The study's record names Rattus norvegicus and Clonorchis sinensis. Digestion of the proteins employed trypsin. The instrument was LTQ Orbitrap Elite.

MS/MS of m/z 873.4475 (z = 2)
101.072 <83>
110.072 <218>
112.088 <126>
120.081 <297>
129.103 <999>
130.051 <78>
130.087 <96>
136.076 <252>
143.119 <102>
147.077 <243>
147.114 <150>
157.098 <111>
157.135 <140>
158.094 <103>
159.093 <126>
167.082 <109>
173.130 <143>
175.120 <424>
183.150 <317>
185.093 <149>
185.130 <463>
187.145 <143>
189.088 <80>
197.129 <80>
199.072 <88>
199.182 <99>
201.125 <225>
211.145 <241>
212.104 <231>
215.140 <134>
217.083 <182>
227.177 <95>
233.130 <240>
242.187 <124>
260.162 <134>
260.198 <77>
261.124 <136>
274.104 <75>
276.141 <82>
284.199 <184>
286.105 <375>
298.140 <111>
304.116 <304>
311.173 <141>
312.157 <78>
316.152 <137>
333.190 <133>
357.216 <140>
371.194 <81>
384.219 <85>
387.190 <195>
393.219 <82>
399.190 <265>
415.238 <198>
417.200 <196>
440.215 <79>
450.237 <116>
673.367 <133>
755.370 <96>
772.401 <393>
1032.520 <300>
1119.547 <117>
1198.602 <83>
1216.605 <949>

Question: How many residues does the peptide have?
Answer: 16 residues in total.

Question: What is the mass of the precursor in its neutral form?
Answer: Result 1744.880 Da; calc: (m/z − 1.00728) × 2.

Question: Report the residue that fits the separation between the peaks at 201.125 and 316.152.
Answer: The separation is 115.027, consistent with aspartate (D) at residue mass 115.027.

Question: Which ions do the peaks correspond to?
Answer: 112.09 R-17 immonium, 136.08 Y immonium, 158.09 y1-17, 173.13 a2, 175.12 y1, 201.13 b2, 286.11 int SDT-18, 298.14 b3-18, 304.12 int SDT, 311.17 int PNV, 316.15 b3, 333.19 y3, 387.19 int VEAS, 399.19 b4-18, 417.20 b4, 440.22 int PNVE, 755.37 y7-17, 772.40 y7, 1032.52 y9, 1119.55 y10, 1198.60 y11-18, 1216.61 y11

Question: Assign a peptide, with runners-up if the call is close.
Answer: LSDTLPSPYPNVEASR
Posterior probability: 99%